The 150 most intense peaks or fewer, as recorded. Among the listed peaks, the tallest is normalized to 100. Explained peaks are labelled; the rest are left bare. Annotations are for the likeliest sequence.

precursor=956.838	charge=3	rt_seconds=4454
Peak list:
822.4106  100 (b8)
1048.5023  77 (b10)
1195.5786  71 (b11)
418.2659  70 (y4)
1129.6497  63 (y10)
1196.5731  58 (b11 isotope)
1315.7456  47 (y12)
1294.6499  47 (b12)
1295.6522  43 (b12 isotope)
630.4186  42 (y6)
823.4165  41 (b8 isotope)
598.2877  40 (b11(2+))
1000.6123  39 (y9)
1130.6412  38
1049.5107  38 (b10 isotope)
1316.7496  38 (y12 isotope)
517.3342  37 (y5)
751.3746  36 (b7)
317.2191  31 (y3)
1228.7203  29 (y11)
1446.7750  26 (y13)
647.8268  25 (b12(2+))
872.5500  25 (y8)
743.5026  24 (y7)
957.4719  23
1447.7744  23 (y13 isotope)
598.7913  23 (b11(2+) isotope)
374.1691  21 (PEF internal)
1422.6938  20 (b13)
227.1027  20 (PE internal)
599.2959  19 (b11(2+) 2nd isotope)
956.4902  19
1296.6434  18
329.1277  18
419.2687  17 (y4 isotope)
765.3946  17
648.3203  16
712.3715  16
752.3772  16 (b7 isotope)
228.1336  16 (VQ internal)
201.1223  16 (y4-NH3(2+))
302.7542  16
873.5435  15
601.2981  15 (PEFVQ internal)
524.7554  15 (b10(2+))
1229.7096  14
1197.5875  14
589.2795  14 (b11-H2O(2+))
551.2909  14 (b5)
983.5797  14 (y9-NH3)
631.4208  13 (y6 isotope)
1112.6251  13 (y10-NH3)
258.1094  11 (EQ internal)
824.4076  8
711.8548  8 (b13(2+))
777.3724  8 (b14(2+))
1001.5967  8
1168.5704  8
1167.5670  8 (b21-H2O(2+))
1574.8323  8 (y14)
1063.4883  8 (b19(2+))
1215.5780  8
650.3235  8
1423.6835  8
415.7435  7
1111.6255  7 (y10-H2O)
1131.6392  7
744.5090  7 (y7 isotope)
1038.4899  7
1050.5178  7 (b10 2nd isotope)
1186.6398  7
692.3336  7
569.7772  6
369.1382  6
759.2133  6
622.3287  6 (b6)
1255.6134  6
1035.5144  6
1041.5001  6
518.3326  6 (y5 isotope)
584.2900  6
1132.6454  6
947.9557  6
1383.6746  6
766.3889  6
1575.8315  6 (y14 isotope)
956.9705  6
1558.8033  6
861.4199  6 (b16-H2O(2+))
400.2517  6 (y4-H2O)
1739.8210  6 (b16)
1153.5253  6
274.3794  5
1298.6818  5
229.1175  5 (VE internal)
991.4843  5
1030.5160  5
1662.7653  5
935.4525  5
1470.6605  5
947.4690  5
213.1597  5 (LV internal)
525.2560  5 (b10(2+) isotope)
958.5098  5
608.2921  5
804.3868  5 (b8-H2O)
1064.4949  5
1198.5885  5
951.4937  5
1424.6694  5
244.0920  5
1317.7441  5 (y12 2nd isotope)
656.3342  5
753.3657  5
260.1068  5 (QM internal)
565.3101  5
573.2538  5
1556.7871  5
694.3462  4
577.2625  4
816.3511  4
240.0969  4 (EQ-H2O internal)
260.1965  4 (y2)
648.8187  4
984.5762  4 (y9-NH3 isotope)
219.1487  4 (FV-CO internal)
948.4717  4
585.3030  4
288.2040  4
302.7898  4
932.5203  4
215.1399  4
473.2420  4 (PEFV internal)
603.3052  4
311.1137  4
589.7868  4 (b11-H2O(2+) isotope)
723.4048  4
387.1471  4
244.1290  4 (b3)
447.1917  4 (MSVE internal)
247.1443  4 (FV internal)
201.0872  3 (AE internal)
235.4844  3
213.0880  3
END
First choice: TAAIH(cam)AEAPEFVQMSVEQEILVTGIK, favoured

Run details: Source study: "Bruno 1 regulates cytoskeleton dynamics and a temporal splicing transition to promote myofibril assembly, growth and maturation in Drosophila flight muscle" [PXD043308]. The sample was taken from Drosophila melanogaster. Recorded for this sample: material: flight muscle. Proteins were proteolysed with trypsin. Fragmentation by HCD; spectra measured on Q Exactive HF.